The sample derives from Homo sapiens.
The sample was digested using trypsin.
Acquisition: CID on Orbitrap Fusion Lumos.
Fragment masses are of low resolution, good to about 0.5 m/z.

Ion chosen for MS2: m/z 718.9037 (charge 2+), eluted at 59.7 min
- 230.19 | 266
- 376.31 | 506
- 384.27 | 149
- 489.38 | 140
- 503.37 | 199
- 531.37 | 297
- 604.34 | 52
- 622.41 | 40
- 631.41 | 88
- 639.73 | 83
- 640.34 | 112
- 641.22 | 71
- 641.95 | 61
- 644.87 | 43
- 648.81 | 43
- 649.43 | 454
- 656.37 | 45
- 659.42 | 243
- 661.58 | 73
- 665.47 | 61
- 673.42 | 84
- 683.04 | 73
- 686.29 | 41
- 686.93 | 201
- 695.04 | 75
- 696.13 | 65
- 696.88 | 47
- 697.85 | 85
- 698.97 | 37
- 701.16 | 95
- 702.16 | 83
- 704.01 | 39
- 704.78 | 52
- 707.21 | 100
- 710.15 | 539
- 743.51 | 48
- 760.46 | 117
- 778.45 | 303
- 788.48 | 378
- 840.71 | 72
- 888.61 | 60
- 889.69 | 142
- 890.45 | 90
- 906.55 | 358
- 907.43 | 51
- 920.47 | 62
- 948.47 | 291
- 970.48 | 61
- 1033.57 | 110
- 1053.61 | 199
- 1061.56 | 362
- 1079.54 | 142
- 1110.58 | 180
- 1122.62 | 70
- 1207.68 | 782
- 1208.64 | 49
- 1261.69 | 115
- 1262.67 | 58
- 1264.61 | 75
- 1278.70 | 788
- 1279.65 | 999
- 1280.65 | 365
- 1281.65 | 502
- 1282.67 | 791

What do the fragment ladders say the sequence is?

The precursor ion at m/z 718.9037 carries charge 2+, so its neutral mass is 1435.793 Da.

y ladder (C-terminus first), start = water + proton (19.018):
y1 376.31: +357.29 = K(+229.16)
y2 489.38: +113.07 = L/I
y3 649.43: +160.05 = C(+57.02)
y4 778.45: +129.02 = E
y5 906.55: +128.10 = Q
y6 1053.61: +147.06 = F
y7 1110.58: +56.97 = G
What remains between the final y ion and the whole peptide (MH+)? 326.22 = P with the terminal +229.16

b series, N-terminal end first, starting from the mass of a proton (1.007):
b2 384.27: +383.26 = a gap that could be G + P, after taking off the terminal +229.16
b3 531.37: +147.10 = F
b4 659.42: +128.05 = Q
b5 788.48: +129.06 = E
b6 948.47: +159.99 = C(+57.02)
b7 1061.56: +113.09 = L/I
Subtracting water and the last b ion from MH+: 357.23 = K(+229.16)

Match: [TMT6plex]-PGFQEC[Carbamidomethyl]IK[TMT6plex], calculated mass 1435.790 Da. Telling L from I takes more than these masses.

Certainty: 99%
Ion assignments: 376.31 is y(1) +K[TMT6plex], 489.38 is y(2) +I, 649.43 is y(3) +C[Carbamidomethyl], 778.45 is y(4) +E, 906.55 is y(5) +Q, 1053.61 is y(6) +F, 1110.58 is y(7) +G, 384.27 is b(2) +[TMT6plex]-PG, 531.37 is b(3) +F, 659.42 is b(4) +Q, 788.48 is b(5) +E, 948.47 is b(6) +C[Carbamidomethyl], 1061.56 is b(7) +I, 888.61 is y(5)-H2O, 503.37 is a(3), 920.47 is a(6), 1033.57 is a(7), 631.41 is y(3)-H2O or a(4), 760.46 is y(4)-H2O or a(5), 710.15 is p-H2O²⁺, 907.43 is y(5) M+1